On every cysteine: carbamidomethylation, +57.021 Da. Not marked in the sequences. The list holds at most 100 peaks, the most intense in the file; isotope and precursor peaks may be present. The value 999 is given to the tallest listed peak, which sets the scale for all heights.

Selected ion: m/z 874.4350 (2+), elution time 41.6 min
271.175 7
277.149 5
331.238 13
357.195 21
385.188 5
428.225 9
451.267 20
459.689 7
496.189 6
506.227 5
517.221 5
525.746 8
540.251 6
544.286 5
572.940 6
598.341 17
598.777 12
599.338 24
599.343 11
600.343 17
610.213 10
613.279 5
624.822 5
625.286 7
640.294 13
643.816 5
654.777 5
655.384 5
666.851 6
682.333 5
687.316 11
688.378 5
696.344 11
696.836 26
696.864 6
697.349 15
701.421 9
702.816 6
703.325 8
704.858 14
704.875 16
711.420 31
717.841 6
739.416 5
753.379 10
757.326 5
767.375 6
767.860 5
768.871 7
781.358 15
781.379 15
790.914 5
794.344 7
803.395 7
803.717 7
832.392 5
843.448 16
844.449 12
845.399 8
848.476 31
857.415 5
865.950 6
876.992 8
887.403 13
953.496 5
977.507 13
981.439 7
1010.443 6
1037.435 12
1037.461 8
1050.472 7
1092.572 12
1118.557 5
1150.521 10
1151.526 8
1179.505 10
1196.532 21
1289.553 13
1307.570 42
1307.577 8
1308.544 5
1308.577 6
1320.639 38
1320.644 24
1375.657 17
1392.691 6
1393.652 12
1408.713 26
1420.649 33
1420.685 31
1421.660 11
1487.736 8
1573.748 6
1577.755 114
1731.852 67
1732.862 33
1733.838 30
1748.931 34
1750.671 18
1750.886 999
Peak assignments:
271.175: y2-NH3
357.195: b3
428.225: b4
451.267: y3
598.341: y4
599.343: y4 13C
640.294: b11-H2O++
696.344: y11++
711.420: y5
848.476: y6
977.507: y7
1037.435: b9
1150.521: b10
1151.526: b10 13C
1320.639: y10
1573.748: b13
1577.755: y12
Peptide call: AVWANDNEHIFYIR - almost certain, 99%
PTMs: none | Precursor mass error: +4.4 ppm | Cleavages seen: 9 of 13 | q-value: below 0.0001 | Observed mass: 1746.855 Da | Stretches of unproven order: A1-V2, N5-N7, Y12-I13

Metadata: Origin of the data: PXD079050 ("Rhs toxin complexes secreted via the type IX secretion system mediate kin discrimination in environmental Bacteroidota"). Sample source (organism): Chryseobacterium nematophagum. Sample conditions: material: culture supernatant (secreted proteins); time: overnight culture; extract: TCA precipitation. The proteins had been digested by trypsin. These spectra were measured on timsTOF HT.